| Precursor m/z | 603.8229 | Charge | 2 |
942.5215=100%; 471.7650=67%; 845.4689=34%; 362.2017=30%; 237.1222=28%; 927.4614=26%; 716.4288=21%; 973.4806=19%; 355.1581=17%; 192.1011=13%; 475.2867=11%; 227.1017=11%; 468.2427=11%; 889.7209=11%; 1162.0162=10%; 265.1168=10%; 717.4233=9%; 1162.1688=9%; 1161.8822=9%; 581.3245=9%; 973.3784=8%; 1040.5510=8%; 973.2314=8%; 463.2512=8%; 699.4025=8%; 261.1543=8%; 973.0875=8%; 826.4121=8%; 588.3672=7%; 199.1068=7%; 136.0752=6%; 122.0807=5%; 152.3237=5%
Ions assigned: 136.08 [imm Y]; 199.11 [internal-TP]; 227.10 [internal-PE]; 237.12 [a2]; 261.15 [y3]; 265.12 [b2]; 355.16 [internal-PEQ]; 362.20 [y4]; 463.25 [y9-NH3++]; 468.24 [internal-PEQL]; 471.77 [y9++]; 475.29 [y5]; 581.32 [internal-PEQLI]; 588.37 [y6]; 699.40 [y7-NH3]; 716.43 [y7]; 845.47 [y8]; 942.52 [y9]
First choice: YTPEQLITGGK
Confidence: confident
PTMs: none
Formula: C54H87N13O18
Explained intensity: 72%
Cleavages seen: 7 of 10
Source protein: WD40 domain-containing protein (SS50377_18519, V6LCP2)
Measured neutral mass: 1205.631 Da

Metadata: The sample comes from Spironucleus salmonicida. Experimental condition: extract: native anti-HA co-immunoprecipitation eluate. Digested with trypsin. Spectra were acquired on Orbitrap Fusion Lumos.